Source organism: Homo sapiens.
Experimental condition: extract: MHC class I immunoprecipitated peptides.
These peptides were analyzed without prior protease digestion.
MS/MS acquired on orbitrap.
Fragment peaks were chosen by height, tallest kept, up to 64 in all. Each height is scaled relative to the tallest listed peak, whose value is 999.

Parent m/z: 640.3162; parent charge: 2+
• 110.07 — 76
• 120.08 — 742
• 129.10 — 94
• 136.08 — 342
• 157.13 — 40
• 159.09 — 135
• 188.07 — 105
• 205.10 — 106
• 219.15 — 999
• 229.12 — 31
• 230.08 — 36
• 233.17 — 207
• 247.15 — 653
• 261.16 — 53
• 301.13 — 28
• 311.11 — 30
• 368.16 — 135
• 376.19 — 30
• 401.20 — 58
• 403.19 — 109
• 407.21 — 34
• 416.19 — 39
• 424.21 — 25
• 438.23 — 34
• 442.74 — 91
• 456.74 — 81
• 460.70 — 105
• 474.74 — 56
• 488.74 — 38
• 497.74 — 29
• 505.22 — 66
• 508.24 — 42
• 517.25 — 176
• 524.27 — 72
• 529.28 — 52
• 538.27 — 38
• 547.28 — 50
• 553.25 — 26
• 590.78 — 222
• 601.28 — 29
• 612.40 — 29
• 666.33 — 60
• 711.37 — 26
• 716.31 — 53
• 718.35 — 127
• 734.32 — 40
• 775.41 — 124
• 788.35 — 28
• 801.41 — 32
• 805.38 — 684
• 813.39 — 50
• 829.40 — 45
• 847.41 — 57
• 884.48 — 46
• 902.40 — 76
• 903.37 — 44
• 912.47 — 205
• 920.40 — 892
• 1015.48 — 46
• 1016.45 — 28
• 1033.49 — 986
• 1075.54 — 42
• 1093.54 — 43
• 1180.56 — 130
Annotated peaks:
m/z 205.10: y1 +W
m/z 368.16: y2 +Y
m/z 505.22: y3 +H
m/z 718.35: y5 +GR
m/z 805.38: y6 +S
m/z 403.19: y6^2
m/z 920.40: y7 +D
m/z 460.70: y7^2
m/z 1033.49: y8 +I
m/z 517.25: y8^2
m/z 1180.56: y9 +F
m/z 590.78: y9^2
m/z 247.15: b2 +VF
m/z 775.41: b7
m/z 912.47: b8 +H
m/z 456.74: b8^2
m/z 1075.54: b9 +Y
m/z 538.27: b9^2
m/z 788.35: y6-NH3
m/z 902.40: y7-H2O
m/z 1015.48: y8-H2O
m/z 508.24: y8-H2O^2
m/z 219.15: a2
m/z 884.48: a8
m/z 229.12: int. ID
m/z 233.17: int. FI-CO
m/z 261.16: int. FI
m/z 301.13: int. HY
m/z 376.19: int. FID
m/z 416.19: int. DSGR
m/z 438.23: int. SGRH
m/z 110.07: Imm-H
m/z 120.08: Imm-F
m/z 136.08: Imm-Y
m/z 159.09: Imm-W
Sequence: VFIDSGRHYW (prob. 0.99)
Molecular formula: C61H82N16O15; Calculated monoisotopic mass: 1278.6146 Da; Intensity explained: 85%; Backbone bonds with an ion: 8 of 9; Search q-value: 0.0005; Source protein: E3 ubiquitin-protein ligase Midline-1 (MID1, O15344); Location: 534-543; Organism: Homo sapiens; Measured neutral mass: 1278.618 Da; Order taken from the database: G6-R7